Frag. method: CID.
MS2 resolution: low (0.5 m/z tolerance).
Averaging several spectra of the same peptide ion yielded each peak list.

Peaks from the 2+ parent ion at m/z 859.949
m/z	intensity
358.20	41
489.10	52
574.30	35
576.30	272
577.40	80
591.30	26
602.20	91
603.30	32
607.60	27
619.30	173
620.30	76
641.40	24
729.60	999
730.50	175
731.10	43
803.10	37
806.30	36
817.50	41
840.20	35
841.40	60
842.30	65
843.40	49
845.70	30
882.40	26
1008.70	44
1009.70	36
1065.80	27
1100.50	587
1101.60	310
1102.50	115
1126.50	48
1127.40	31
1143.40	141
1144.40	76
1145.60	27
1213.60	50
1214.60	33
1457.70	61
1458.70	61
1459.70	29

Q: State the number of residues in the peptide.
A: 15 residues in total.

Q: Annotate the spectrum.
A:
m/z 576.30: y5
m/z 817.50: y7
m/z 1100.50: y10
m/z 1213.60: y11
m/z 1457.70: y13
m/z 729.60: y13++
m/z 803.10: y14++
m/z 619.30: b5
m/z 1143.40: b10
m/z 1458.70: b13
m/z 489.10: b4-NH3
m/z 602.20: b5-NH3
m/z 1126.50: b10-NH3
m/z 591.30: a5
m/z 577.40: y5 iso1
m/z 603.30: b5-NH3 iso1
m/z 620.30: b5 iso1
m/z 1101.60: y10 iso1
m/z 1127.40: b10-NH3 iso1
m/z 1144.40: b10 iso1
m/z 1214.60: y11 iso1
m/z 1459.70: b13 iso1

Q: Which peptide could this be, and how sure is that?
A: NFPFLPADQIPAFNK [99%]

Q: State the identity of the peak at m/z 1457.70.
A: m/z 1457.70 is labelled y13, which refers to the last 13 residues (PFLPADQIPAFNK), charge 1+.

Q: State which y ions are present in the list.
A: y5, y7, y10, y11, y13 and y14.